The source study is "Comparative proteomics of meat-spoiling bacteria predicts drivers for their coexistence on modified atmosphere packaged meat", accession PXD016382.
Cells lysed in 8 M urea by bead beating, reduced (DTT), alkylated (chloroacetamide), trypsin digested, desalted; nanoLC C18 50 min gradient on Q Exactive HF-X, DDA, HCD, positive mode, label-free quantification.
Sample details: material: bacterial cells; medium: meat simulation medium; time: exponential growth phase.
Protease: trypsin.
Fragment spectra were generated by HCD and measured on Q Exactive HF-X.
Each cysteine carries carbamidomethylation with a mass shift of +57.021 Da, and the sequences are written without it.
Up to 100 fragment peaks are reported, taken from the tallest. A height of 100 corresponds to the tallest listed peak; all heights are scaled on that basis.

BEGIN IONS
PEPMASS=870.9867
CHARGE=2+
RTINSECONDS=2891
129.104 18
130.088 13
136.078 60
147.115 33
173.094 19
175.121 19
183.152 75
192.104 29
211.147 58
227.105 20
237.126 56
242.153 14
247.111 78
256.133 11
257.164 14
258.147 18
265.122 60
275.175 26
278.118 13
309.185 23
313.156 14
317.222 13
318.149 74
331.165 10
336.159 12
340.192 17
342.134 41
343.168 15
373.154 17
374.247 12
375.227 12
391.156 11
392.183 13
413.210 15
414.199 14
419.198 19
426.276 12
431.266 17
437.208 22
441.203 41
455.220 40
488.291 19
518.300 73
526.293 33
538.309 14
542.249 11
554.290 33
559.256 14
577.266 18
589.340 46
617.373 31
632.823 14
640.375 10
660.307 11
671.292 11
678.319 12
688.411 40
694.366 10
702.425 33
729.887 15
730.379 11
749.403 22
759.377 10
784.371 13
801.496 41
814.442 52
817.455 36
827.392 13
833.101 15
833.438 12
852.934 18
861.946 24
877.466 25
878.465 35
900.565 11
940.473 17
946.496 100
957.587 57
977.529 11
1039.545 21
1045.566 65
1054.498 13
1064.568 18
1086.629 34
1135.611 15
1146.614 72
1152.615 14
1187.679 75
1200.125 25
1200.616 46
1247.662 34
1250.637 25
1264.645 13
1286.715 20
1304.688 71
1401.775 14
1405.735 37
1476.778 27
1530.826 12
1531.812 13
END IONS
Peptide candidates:
  LPEDVTEGVVITNVQK, near certain
Modified residues: none
Formula: C76H129N19O27
Mass error: +16.3 ppm
Intensity explained: 34%
Cleavages seen: 15 of 15
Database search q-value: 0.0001
Protein's organism: Carnobacterium maltaromaticum
Measured neutral mass: 1739.959 Da
Residues whose order the peaks leave open: none
Ion assignments:
| m/z | ion |
|---|---|
| 1187.679 | y11 |
| 183.152 | a2 |
| 211.147 | b2 |
| 957.587 | y9 |
| 814.442 | y15^2 |
| 589.340 | y5 |
| 801.496 | y7 |
| 342.134 | int(PED) |
| 441.203 | int(PEDV) |
| 455.220 | b4 |
| 1086.629 | y10 |
| 526.293 | a5 |
| 147.115 | y1 |
| 702.425 | y6 |
| 554.290 | b5 |
| 275.175 | y2 |
| 437.208 | b4-18 |
| 1039.545 | b10 |
| 488.291 | y4 |
| 129.104 | y1-18 |
| 258.147 | y2-17 |
| 940.473 | b9 |
| 340.192 | b3 |
| 1401.775 | y13 |
| 257.164 | y2-18 |
| 130.088 | y1-17 |
| 374.247 | y3 |
| 1530.826 | y14 |
| 900.565 | y8 |